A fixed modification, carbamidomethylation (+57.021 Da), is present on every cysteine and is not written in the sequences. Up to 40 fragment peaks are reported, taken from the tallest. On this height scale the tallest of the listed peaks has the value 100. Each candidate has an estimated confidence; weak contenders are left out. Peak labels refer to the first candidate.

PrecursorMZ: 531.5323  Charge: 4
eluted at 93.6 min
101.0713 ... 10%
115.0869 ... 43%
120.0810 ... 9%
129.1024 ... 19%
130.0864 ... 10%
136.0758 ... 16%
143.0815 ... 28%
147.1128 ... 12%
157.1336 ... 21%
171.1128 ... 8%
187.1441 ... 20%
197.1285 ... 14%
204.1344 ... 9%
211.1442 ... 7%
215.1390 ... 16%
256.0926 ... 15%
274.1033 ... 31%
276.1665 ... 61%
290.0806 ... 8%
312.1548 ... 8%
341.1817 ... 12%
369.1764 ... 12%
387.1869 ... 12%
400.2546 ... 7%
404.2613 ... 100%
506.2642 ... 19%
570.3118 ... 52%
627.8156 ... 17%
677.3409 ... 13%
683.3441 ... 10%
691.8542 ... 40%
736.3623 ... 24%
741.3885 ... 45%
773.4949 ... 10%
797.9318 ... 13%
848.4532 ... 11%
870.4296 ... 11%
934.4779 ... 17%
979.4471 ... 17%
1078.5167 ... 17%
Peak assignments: 101.0713 -> Imm-Q, 115.0869 -> a2, 129.1024 -> y1-H2O, 130.0864 -> y1-NH3, 136.0758 -> Imm-Y, 143.0815 -> b2, 147.1128 -> y1, 171.1128 -> internal IG, 187.1441 -> internal TL-CO, 197.1285 -> internal TL-H2O, 215.1390 -> internal TL, 256.0926 -> internal GDT-H2O, 274.1033 -> internal GDT, 387.1869 -> internal IGDT, 404.2613 -> y3, 570.3118 -> y9^2, 683.3441 -> y11-NH3^2, 691.8542 -> y11^2, 741.3885 -> y12^2, 797.9318 -> y13^2, 848.4532 -> y14^2, 870.4296 -> y7, 934.4779 -> y16^2
Best hit: AAIGDTLVQDIRYSTDTRK - 0.99
Precursor mass error: -0.8 ppm
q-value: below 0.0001
Source protein: Phenazine biosynthesis-like domain-containing protein 1 (Pbld1, Q9DCG6)
Species: Mus musculus
Measured neutral mass: 2122.100 Da

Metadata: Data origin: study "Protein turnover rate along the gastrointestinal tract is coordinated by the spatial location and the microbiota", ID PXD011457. Derived from Mus musculus. Sample conditions: fraction: SAX fraction pH 11. The digesting enzyme was trypsin. These are HCD spectra.